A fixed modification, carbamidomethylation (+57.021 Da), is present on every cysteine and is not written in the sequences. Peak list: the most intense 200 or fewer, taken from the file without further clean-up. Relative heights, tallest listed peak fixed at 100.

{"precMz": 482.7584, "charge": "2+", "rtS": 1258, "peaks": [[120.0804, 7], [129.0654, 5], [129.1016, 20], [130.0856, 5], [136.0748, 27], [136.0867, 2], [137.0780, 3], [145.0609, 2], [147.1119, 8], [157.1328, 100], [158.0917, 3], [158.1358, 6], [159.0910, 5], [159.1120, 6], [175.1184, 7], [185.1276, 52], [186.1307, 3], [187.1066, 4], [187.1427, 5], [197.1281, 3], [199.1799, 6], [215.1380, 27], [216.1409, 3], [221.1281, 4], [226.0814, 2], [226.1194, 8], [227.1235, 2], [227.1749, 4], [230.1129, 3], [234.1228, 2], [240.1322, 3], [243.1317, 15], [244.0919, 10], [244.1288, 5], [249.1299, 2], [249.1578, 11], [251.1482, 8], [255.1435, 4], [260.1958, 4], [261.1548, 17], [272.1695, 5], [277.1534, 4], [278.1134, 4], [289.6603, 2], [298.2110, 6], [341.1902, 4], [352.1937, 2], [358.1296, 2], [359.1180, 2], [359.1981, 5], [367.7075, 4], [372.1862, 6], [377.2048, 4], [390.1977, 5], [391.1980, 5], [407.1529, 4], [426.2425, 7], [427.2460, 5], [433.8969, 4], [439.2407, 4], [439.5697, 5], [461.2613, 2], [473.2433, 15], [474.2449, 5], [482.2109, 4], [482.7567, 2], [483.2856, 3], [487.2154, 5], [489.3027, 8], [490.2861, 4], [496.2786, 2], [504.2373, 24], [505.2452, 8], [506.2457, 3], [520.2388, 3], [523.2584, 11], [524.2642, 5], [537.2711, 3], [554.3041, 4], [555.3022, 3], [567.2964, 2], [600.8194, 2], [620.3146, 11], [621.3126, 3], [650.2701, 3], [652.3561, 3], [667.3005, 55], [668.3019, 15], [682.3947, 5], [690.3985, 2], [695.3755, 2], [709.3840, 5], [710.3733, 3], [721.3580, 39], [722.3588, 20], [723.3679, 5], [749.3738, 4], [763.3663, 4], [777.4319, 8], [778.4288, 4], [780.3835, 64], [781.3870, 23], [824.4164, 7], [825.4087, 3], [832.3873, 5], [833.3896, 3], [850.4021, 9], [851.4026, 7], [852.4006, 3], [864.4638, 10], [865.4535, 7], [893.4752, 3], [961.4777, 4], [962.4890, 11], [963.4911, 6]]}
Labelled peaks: 157.1328 is a2, 780.3835 is y6, 667.3005 is y5, 185.1276 is b2, 136.0748 is imm. Y, 504.2373 is y4, 781.3870 is y6+i, 129.1016 is y1-18, 261.1548 is y2, 668.3019 is y5+i, 249.1578 is int. LY-28, 244.0919 is int. NE, 505.2452 is y4+i, 147.1119 is y1, 199.1799 is int. LL-28, 158.1358 is a2+i, 372.1862 is y3-18, 298.2110 is b3, 487.2154 is y4-17, 390.1977 is y3, 391.1980 is int. LYN, 244.1288 is y2-17, 130.0856 is y1-17, 763.3663 is y6-17, 278.1134 is int. YN, 227.1749 is int. LL, 407.1529 is int. YNE, 277.1534 is int. LY, 520.2388 is int. LYNE, 650.2701 is y5-17, 506.2457 is y4+2i, 186.1307 is b2+i, 893.4752 is y7, 137.0780 is imm. Y+i, 482.7567 is p(2+), 226.0814 is int. NE-18
Leading candidate: ALLYNENK
ID confidence: very strong, 99%
Matched intensity: 54%
Cleavages seen: 7 of 7
Protein: Regulator of microtubule dynamics protein 1 (sup-35, Q9XWK6)
Position in protein: 292-299

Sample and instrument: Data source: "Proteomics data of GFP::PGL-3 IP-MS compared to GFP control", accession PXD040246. The sample material stems from Caenorhabditis elegans. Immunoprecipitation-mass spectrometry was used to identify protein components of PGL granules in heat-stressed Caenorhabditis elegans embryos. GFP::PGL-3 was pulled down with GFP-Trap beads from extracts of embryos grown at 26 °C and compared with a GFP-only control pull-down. Sample details: material: embryos; treatment: heat stress (26 °C); extract: GFP-Trap immunoprecipitation. For digestion, trypsin was used. Instrument: Orbitrap Exploris 480 (fragmentation by HCD).